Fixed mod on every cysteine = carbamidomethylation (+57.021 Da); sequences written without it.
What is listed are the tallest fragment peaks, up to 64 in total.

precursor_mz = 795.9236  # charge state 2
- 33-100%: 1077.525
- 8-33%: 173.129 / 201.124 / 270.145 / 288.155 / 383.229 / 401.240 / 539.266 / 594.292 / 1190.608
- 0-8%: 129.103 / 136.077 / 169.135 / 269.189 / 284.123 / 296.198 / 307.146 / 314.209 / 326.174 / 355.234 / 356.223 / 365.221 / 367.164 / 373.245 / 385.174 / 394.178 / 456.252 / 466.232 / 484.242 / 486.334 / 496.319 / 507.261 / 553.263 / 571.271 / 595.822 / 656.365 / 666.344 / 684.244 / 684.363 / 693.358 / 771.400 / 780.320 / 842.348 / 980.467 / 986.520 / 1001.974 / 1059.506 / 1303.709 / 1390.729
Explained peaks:
307.146  y2 +CK
394.178  y3 +S
507.261  y4 +I
1190.608  y11
1303.709  y12 +I
1390.729  y13 +S
201.124  b2 +SL
288.155  b3 +S
401.240  b4 +I
129.103  y1-H2O
270.145  b3-H2O
383.229  b4-H2O
173.129  a2
373.245  a4
284.123  PGE internal
296.198  LSI-H2O internal
314.209  LSI internal
385.174  PGET internal
484.242  PGETV internal
What it could be: {"SLSIVPGETVTISCK": 0.70}
Measured neutral mass: 1589.833 Da

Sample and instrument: Digestion was done with trypsin. Which instrument? LTQ Orbitrap Elite.